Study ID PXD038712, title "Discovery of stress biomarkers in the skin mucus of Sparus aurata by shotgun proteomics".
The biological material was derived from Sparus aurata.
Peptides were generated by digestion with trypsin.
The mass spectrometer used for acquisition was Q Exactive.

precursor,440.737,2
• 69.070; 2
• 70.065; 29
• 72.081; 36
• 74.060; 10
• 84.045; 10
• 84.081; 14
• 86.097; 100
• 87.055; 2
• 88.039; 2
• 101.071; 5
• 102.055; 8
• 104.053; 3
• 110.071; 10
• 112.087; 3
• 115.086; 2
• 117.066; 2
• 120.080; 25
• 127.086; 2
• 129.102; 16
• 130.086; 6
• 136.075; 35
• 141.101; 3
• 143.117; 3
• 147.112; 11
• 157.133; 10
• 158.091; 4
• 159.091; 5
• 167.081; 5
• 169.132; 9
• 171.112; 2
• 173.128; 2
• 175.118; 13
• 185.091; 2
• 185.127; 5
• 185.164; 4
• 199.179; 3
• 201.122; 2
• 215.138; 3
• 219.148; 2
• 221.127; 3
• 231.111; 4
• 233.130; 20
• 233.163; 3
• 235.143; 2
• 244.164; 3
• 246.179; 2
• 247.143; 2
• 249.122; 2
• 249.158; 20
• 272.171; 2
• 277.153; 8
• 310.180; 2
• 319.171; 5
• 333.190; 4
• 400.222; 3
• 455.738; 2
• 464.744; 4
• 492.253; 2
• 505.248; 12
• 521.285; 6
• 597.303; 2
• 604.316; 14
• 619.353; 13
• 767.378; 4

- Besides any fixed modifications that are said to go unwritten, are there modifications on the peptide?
  No modification to report.

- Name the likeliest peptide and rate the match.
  {"LYVWSGR": 0.98}

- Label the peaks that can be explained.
  * 86.097 = imm. L/I
* 72.081 = imm. V
* 136.075 = imm. Y
* 249.158 = a2
* 604.316 = y5
* 175.118 = y1
* 505.248 = y4
* 277.153 = b2
* 319.171 = y3
* 159.091 = imm. W
* 767.378 = y6
* 158.091 = y1-17
* 112.087 = imm. R-17

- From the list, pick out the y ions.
  y1, y3, y4, y5 and y6.

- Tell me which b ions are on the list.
  b2.

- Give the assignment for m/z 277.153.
  At m/z 277.153 the ion is b2, which denotes the first 2 residues (LY), charge 1+.